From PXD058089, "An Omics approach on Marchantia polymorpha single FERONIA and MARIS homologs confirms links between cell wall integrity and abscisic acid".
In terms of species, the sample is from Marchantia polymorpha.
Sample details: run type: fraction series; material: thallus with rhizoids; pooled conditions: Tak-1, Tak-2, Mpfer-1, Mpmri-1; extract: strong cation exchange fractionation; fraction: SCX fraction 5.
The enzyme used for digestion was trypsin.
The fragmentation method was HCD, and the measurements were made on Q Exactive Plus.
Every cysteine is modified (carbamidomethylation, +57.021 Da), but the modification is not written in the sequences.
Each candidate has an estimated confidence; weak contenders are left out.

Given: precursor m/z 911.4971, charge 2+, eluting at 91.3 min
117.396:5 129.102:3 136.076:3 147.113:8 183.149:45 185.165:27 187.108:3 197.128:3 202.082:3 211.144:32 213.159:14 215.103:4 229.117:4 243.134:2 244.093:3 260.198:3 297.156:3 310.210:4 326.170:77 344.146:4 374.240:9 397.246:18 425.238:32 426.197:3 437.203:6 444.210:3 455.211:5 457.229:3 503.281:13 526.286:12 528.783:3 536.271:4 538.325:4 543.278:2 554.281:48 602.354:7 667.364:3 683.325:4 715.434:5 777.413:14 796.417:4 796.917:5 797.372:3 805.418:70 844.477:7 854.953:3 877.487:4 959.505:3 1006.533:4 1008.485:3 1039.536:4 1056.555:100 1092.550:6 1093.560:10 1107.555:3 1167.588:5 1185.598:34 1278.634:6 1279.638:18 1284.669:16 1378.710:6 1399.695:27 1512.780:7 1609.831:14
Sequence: IVPLDVEPDELVENLK
Reliability: confident
Mods: none | Molecular formula: C82H136N18O28 | Monoisotopic mass: 1820.9771 Da | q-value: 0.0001 | From protein: DNA damage-inducible protein 1 (AXG93_3825s1150, A0A176WA46) | Taxon: Marchantia polymorpha | Precursor neutral mass: 1820.980 Da | Residues the ladder does not order: none
What each peak is:
117.396 5 ?
129.102 3 y1-H2O
136.076 3 ?
147.113 8 y1
183.149 45 int. PL-CO
185.165 27 a2
187.108 3 int. DV-CO
197.128 3 int. VP
202.082 3 ?
211.144 32 int. PL
213.159 14 b2
215.103 4 int. DV
229.117 4 int. LD
243.134 2 int. EL
244.093 3 int. EN
260.198 3 y2
297.156 3 ?
310.210 4 b3
326.170 77 int. PLD
344.146 4 int. DVE
374.240 9 y3
397.246 18 ?
425.238 32 int. VPLD
426.197 3 ?
437.203 6 ?
444.210 3 ?
455.211 5 int. PDEL
457.229 3 int. LDVE
503.281 13 y4
526.286 12 ?
528.783 3 y9++
536.271 4 ?
538.325 4 b5
543.278 2 ?
554.281 48 int. PLDVE
602.354 7 y5
667.364 3 ?
683.325 4 int. PDELVE
715.434 5 y6
777.413 14 ?
796.417 4 y14-H2O++
796.917 5 y14-H2O++ isotope
797.372 3 ?
805.418 70 y14++
844.477 7 y7
854.953 3 y15++
877.487 4 ?
959.505 3 y8
1006.533 4 ?
1008.485 3 ?
1039.536 4 y9-NH3
1056.555 100 y9
1092.550 6 ?
1093.560 10 ?
1107.555 3 b10
1167.588 5 y10-H2O
1185.598 34 y10
1278.634 6 ?
1279.638 18 ?
1284.669 16 y11
1378.710 6 ?
1399.695 27 y12
1512.780 7 y13
1609.831 14 y14